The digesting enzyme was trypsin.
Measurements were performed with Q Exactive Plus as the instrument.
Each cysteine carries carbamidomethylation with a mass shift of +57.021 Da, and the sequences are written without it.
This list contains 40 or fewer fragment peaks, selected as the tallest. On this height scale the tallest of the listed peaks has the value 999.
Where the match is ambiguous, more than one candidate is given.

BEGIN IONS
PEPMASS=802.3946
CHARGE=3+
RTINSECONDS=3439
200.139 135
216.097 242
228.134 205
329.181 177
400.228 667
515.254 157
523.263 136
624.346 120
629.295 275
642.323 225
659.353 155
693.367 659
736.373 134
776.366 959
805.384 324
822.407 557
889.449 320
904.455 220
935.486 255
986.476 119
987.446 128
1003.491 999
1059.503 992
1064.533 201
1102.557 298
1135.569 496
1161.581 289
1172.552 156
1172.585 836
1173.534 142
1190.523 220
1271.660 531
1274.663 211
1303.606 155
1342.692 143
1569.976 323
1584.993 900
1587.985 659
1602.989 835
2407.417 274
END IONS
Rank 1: QVGFNLEESGELVNLFNDPQR
Confidence: confident, 99%
Other possibilities: none in contention
PTMs: none
Molecular formula: C105H161N29O36
Precursor error: -1.6 ppm
Cleavages seen: 10 of 20
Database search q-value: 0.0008
Labelled peaks:
m/z 200.139: a2
m/z 228.134: b2
m/z 400.228: y3
m/z 515.254: y4
m/z 629.295: y5
m/z 642.323: b6-NH3
m/z 659.353: b6
m/z 776.366: y6
m/z 889.449: y7
m/z 987.446: b9-NH3
m/z 1003.491: y8
m/z 1102.557: y9
m/z 1190.523: b11
m/z 1303.606: b12